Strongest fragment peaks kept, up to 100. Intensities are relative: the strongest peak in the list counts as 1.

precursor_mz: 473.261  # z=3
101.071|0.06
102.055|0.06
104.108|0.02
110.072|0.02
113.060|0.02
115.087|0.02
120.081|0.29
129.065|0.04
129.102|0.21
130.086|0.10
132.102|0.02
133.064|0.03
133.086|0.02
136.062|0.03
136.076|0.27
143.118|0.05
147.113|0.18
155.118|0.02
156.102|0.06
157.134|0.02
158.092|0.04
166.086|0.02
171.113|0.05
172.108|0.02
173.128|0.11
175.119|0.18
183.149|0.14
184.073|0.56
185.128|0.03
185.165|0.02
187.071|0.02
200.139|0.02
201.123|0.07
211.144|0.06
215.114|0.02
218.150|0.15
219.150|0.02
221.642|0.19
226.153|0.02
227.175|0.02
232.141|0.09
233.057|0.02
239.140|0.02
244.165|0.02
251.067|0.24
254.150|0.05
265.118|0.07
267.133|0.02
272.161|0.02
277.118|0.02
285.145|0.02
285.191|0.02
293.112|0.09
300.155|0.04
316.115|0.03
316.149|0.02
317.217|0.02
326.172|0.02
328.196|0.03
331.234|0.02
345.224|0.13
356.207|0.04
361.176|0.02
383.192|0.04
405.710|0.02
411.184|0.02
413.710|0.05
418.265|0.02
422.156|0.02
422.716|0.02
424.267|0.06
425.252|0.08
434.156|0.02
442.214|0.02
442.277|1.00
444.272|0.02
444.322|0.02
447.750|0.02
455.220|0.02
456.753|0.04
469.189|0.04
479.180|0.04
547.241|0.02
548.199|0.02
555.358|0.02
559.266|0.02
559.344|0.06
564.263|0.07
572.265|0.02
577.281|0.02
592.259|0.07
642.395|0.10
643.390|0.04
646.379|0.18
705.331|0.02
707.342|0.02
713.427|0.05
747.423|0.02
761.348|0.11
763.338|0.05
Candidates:
1. YEEGILASIPLGR, 0.99
Formula: C64H104N16O20; Monoisotopic mass: 1416.7613 Da; Cleavages seen: 11 of 12; Species: Chlorella vulgaris; Residues whose order the peaks leave open: Y1-E2
Fragment assignments: 102.055 -> E immonium, 136.076 -> Y immonium, 158.092 -> y1-NH3, 175.119 -> y1, 215.114 -> y2-NH3, 221.642 -> y4++, 232.141 -> y2, 254.150 -> internal-LAS-H2O, 265.118 -> a2, 272.161 -> internal-LAS, 293.112 -> b2, 300.155 -> internal-EGI, 316.115 -> internal-EEG, 328.196 -> y3-NH3, 345.224 -> y3, 422.156 -> b3, 424.267 -> y4-H2O, 425.252 -> y4-NH3, 442.277 -> y4, 479.180 -> b4, 555.358 -> y5, 564.263 -> a5, 592.259 -> b5, 642.395 -> y6, 713.427 -> y7

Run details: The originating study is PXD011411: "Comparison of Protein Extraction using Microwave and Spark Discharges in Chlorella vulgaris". Origin (species): Chlorella vulgaris. Conditions of this sample: material: whole cells; treatment: spark discharge; extract: pellet; time: directly processed. The digest was prepared with trypsin. Tandem mass spectra were obtained on Q Exactive by means of HCD fragmentation.